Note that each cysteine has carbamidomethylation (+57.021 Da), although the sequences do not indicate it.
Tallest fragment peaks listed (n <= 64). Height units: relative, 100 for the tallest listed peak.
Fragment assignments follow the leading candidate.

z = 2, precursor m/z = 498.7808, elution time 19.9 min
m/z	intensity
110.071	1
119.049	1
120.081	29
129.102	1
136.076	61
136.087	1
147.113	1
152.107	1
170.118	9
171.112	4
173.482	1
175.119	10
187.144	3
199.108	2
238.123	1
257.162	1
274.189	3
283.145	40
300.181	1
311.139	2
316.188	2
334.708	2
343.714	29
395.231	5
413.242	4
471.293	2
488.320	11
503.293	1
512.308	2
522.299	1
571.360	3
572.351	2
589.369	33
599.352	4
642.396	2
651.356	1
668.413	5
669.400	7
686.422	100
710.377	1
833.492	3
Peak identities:
y1 175.12
y2 274.19
y3 488.32
y4 589.37
y5 686.42
y5++ 343.71
y6 833.49
b2 311.14
y2-NH3 257.16
y3-NH3 471.29
y4-H2O 571.36
y5-H2O 668.41
y5-NH3 669.40
y5-H2O++ 334.71
a2 283.15
int(PT-CO) 171.11
int(PT) 199.11
int(TK(hib)) 316.19
int(PTK(hib)-H2O) 395.23
int(PTK(hib)) 413.24
int(PTK(hib)V) 512.31
Imm-F 120.08
Imm-Y 136.08
Best hit: YFPTK(hib)VR
Posterior probability: 0.90
Modified residues: hydroxyisobutyrylation on K5
Monoisotopic mass: 995.5440 Da
Error: +3.0 ppm
Neutral mass: 995.547 Da

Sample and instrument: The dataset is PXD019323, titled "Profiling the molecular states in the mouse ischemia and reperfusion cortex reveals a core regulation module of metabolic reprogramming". Derived from Mus musculus. The enzyme used for digestion was trypsin. Run on Q Exactive Plus, fragmented with HCD.